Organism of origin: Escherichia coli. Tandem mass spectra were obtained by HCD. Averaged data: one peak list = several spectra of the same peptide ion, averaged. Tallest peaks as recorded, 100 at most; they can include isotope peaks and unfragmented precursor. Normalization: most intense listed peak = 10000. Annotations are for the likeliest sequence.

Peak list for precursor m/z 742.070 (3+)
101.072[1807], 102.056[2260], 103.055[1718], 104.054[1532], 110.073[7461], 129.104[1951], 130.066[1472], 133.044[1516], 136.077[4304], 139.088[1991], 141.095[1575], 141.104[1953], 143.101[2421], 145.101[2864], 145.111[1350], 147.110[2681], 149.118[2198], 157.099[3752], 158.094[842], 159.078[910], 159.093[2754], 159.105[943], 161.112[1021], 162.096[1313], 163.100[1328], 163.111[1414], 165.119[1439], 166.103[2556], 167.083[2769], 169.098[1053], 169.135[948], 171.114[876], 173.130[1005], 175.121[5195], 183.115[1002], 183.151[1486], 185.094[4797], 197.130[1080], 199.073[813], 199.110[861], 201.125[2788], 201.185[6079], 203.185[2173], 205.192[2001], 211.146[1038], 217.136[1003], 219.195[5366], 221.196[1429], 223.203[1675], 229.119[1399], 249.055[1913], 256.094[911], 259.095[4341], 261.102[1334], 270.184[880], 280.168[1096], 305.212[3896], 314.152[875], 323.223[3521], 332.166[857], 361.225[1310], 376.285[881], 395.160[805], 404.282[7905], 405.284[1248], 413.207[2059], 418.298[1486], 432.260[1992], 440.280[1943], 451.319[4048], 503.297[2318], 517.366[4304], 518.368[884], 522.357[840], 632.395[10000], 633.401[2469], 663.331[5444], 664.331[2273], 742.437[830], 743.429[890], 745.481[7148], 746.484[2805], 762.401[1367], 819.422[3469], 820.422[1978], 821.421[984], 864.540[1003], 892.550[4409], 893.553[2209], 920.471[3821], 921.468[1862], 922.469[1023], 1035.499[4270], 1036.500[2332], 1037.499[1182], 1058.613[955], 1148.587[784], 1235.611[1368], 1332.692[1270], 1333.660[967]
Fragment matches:
ion	m/z
y1 +R	175.121
y3 +SV	361.225
y4 +A	432.260
y5 +A	503.297
y6 +C[Carbamidomethyl]	663.331
y6^2	332.166
y7 +V	762.401
y8 +G	819.422
y9 +T	920.471
y10 +D	1035.499
y11 +I	1148.587
y12 +S	1235.611
y13 +P	1332.692
b1 +[iTRAQ8plex]-V	404.282
b2 +L	517.366
b3 +N[Deamidated]	632.395
b4 +I	745.481
b5 +F	892.550
y1-NH3	158.094
b7-H2O	1058.613
a1	376.285
int PSID	413.207
Imm-C(cam)	133.044
cleaved tag	305.212
b1 iso1	405.284
b2 iso1	518.368
b3 iso1	633.401
y6 iso1	664.331
b4 iso1	746.484
y8 iso1	820.422
y8 iso2	821.421
b5 iso1	893.553
y9 iso1	921.468
y9 iso2	922.469
y10 iso1	1036.500
y10 iso2	1037.499
Proposed peptide: [iTRAQ8plex]-VLN[Deamidated]IFPSIDTGVC[Carbamidomethyl]AASVR (99%)
Formula: C91[13C]7H162N25[15N]O30S